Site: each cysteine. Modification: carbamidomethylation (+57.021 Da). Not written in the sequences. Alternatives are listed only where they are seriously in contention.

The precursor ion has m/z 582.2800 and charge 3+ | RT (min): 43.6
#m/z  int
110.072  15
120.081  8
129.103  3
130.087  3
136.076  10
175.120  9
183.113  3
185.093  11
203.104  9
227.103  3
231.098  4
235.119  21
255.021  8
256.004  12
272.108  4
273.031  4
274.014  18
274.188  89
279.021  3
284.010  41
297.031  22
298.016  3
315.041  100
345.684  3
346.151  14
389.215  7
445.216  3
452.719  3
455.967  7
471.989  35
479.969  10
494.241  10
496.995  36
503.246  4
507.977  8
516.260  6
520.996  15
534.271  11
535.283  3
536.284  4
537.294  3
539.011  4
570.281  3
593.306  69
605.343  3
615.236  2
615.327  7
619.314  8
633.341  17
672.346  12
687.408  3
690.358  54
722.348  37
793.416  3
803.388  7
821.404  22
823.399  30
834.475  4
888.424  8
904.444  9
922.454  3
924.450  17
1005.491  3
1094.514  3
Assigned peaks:
H immonium: 110.072
F immonium: 120.081
y1: 175.120
internal TT-H2O: 185.093
internal TT: 203.104
internal PE: 227.103
internal TE: 231.098
b2: 235.119
y2: 274.188
b7++: 345.684
b3-H2O: 346.151
y3: 389.215
b9-H2O++: 452.719
b10-H2O++: 503.246
b5-H2O: 516.260
b5: 534.271
y4: 536.284
y5: 593.306
a6: 605.343
b6-H2O: 615.327
b6: 633.341
b7-H2O: 672.346
b7: 690.358
y6: 722.348
b8-H2O: 803.388
b8: 821.404
y7: 823.399
b9-H2O: 904.444
b9: 922.454
y8: 924.450
b10-H2O: 1005.491
y10-H2O: 1094.514
Candidate: HPELGVGMTTEGFDVR, 0.90
Mods: none; Precursor error: -3.9 ppm; Species: Homo sapiens; Precursor neutral mass: 1743.818 Da; Order taken from the database: H1-P2, E3-G5

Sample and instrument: Sample source (organism): Homo sapiens. Note that fragmentation was by HCD.